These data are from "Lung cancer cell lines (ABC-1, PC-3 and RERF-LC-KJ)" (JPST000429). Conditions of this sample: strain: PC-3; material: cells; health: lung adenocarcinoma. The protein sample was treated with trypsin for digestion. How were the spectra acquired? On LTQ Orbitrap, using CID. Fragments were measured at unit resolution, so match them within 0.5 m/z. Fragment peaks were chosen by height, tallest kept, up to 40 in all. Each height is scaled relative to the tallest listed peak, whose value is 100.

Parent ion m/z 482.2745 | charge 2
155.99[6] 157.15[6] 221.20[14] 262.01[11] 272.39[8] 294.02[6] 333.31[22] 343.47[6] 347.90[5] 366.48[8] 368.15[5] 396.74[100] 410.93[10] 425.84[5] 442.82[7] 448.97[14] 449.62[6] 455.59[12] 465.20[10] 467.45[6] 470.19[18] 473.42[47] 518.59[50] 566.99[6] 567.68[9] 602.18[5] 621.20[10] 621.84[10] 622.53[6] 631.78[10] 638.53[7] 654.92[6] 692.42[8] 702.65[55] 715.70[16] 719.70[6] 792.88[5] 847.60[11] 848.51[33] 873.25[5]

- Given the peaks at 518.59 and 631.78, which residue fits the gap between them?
  Gap of 113.19 observed, consistent with residue mass 113.08 for leucine or isoleucine (L/I).

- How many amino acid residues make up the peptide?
  8 amino acid residues.

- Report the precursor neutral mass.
  Take the m/z, subtract 1.00728, multiply what remains by 2, and you get 962.534 Da.

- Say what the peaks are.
  b(2) 262.01, y(2) 272.39, b(3) 333.31, prec-H2O(2+) 473.42, y(4) 518.59, y(5) 631.78, b(6) 692.42, y(6) 702.65, b(7) 848.51

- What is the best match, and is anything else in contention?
  FNALFVRP
Match confidence: 98%

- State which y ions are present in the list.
  y2, y4, y5 and y6.